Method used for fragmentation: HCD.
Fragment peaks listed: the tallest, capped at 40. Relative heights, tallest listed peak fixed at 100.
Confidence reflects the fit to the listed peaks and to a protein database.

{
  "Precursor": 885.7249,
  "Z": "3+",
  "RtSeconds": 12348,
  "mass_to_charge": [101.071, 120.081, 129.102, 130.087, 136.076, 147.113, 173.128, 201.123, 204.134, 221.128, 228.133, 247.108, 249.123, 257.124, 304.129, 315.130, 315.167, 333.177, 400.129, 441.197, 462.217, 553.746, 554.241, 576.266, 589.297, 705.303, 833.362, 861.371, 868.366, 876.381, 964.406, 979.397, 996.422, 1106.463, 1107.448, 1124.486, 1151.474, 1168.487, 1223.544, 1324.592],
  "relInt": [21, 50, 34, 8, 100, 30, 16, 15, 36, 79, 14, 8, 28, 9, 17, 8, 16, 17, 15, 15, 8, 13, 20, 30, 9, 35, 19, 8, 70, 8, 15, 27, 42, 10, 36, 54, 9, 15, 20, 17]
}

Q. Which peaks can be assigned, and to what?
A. 101.071 -> Imm-Q, 120.081 -> Imm-F, 129.102 -> y1-H2O, 130.087 -> y1-NH3, 136.076 -> Imm-Y, 147.113 -> y1, 173.128 -> internal TV-CO, 201.123 -> internal TV, 204.134 -> y2, 221.128 -> a2, 228.133 -> internal VQ, 249.123 -> b2, 257.124 -> internal QQ, 315.167 -> y3-H2O, 333.177 -> y3, 441.197 -> internal PVED, 462.217 -> y4, 553.746 -> y9-H2O^2, 554.241 -> y9-NH3^2, 576.266 -> y5, 589.297 -> b6, 705.303 -> y6, 833.362 -> b8, 868.366 -> y7, 964.406 -> b9, 979.397 -> y8-NH3, 996.422 -> y8, 1106.463 -> y9-H2O, 1107.448 -> y9-NH3, 1124.486 -> y9, 1168.487 -> b11, 1223.544 -> y10, 1324.592 -> y11

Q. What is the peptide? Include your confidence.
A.
- TFSGPVEDMFGYTVQQYENEEGK [high]